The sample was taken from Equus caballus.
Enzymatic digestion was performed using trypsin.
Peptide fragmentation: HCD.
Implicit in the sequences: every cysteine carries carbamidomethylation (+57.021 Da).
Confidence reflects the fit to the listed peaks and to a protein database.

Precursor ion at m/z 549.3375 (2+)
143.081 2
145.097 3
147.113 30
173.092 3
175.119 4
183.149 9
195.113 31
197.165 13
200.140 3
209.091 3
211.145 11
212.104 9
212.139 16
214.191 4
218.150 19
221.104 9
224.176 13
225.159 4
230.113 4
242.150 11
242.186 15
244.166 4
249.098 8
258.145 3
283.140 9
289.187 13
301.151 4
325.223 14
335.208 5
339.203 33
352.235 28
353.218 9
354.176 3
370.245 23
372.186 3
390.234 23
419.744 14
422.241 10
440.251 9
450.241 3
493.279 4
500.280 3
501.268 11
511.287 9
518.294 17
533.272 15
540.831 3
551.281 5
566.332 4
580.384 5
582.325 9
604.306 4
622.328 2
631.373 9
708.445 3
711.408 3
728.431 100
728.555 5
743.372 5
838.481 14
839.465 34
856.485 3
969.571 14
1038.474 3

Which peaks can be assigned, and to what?
143.081 (int. AA), 145.097 (int. TA-CO), 147.113 (y1), 173.092 (int. TA), 183.149 (int. PI-CO), 200.140 (y2-H2O), 211.145 (int. PI), 212.104 (int. QT-H2O), 214.191 (a2), 218.150 (y2), 224.176 (b2-H2O), 225.159 (b2-NH3), 230.113 (int. QT), 242.150 (int. LQ), 242.186 (b2), 283.140 (int. QTA-H2O), 289.187 (y3), 301.151 (int. QTA), 339.203 (int. LQP), 352.235 (b3-H2O), 353.218 (b3-NH3), 370.245 (b3), 372.186 (int. QTAA), 390.234 (y4), 419.744 (y8-H2O++), 440.251 (int. PIQT), 500.280 (y5-H2O), 501.268 (y5-NH3), 511.287 (int. PIQTA), 518.294 (y5), 540.831 (precursor-NH3++), 580.384 (b5), 582.325 (int. PIQTAA), 631.373 (y6), 708.445 (b6), 711.408 (y7-NH3), 728.431 (y7), 838.481 (y8-H2O), 839.465 (y8-NH3), 856.485 (y8), 969.571 (y9)

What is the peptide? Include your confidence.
{"KLQPIQTAAK": "99%"}

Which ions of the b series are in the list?
b2, b3, b5 and b6.